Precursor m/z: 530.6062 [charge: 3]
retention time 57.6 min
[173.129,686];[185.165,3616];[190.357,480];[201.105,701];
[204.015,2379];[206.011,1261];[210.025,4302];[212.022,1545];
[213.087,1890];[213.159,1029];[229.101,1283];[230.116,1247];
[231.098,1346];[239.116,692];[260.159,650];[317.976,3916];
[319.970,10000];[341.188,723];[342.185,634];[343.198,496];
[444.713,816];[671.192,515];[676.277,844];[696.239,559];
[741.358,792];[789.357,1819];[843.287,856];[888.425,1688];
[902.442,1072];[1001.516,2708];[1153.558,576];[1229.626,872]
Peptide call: VLDFEHFLPMLQT, fairly confident
Molecular formula: C75H112N16O20S
Monoisotopic mass: 1588.7960 Da
Error: +0.5 ppm
Cleavages seen: 5 of 12
Source protein: Myosin light polypeptide 6 (MYL6, P60660)
Position in protein: 64-76
Species: Homo sapiens
Precursor neutral mass: 1588.797 Da
Interpreted peaks:
| m/z | ion |
|---|---|
| 185.17 | a2 |
| 213.16 | b2 |
| 230.12 | y2-18 |
| 231.10 | y2-17 |
| 342.19 | internal LPM |
| 343.20 | y3-18 |
| 444.71 | b7^2 |
| 741.36 | b6 |
| 888.43 | b7 |
| 1001.52 | b8 |
| 1229.63 | b10 |

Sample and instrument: Derived from Homo sapiens. Recorded for this sample: strain: HEK293T; material: cells; genotype: overexpression of GFP-USF2; treatment: GFP-Trap pull-down (bait GFP-USF2); extract: GFP-Trap eluate. The proteins had been digested by trypsin. Run on Orbitrap Exploris 240, fragmented with HCD.